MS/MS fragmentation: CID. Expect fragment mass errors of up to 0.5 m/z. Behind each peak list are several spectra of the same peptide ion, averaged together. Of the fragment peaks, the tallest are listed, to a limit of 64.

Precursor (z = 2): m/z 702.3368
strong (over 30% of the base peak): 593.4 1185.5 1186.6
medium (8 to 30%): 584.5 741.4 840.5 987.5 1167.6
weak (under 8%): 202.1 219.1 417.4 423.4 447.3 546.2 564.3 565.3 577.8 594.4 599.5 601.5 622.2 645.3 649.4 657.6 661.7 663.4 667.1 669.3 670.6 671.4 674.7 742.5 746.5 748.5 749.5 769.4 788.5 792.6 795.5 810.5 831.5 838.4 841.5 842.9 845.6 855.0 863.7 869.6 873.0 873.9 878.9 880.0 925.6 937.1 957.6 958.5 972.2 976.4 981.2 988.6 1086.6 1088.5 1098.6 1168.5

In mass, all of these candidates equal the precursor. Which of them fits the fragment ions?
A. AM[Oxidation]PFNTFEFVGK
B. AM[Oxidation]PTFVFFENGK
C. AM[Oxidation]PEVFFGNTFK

B
Matched b and y ions stand at 5 for A, 16 for B and 6 for C.

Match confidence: confident, 99%
Annotated peaks:
447.3: y4+
741.4: y6+
840.5: y7+
987.5: y8+
1088.5: y9+
1185.5: y10+
593.4: y10++
667.1: y11++
219.1: b2+
564.3: b5+
663.4: b6+
810.5: b7+
957.6: b8+
1167.6: y10-H2O+
584.5: y10-H2O++
546.2: b5-H2O+
742.5: y6+ 13C
841.5: y7+ 13C
958.5: b8+ 13C
988.6: y8+ 13C
1168.5: y10-H2O+ 13C
1186.6: y10+ 13C